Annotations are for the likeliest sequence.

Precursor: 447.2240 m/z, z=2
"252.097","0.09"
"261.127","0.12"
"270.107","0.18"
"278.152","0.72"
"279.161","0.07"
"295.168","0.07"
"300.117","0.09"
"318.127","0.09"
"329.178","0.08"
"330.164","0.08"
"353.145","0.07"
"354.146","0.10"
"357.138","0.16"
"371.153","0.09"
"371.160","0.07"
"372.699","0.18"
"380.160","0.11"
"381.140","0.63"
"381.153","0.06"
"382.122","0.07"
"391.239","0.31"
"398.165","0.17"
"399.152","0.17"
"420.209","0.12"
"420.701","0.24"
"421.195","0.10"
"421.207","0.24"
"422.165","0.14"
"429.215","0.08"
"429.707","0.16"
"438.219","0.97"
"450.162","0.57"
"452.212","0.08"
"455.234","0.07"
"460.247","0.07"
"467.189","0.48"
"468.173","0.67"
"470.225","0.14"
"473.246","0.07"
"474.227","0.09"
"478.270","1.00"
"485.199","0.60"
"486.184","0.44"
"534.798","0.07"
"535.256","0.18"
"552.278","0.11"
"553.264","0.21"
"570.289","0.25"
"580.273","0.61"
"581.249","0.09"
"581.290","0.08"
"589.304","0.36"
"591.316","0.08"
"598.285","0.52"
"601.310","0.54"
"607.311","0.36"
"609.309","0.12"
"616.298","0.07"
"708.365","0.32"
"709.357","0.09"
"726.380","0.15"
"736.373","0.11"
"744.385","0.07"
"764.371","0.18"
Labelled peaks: [(278.152, "y2"), (391.239, "y3"), (478.270, "y4"), (607.311, "y5"), (708.365, "y6"), (616.298, "b6"), (744.385, "b7"), (372.699, "b7++"), (261.127, "y2-NH3"), (589.304, "y5-H2O"), (270.107, "b3-NH3"), (398.165, "b4-H2O"), (399.152, "b4-NH3"), (485.199, "b5-H2O"), (486.184, "b5-NH3"), (598.285, "b6-H2O"), (726.380, "b7-H2O"), (438.219, "precursor-H2O++"), (300.117, "int(TES-H2O)"), (318.127, "int(TES)"), (330.164, "int(ESI)")]
Likeliest peptide: QGTESIKM, near certain, 99%
Theoretical neutral mass: 892.4324 Da
Share of listed intensity explained: 48%
Species: Mus musculus
Stretches of unproven order: Q1-G2

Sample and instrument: The sample was sourced from Mus musculus. Sample details: material: plasma; extract: endogenous peptide extract. There was no protease digestion in this experiment. Instrument | timsTOF HT.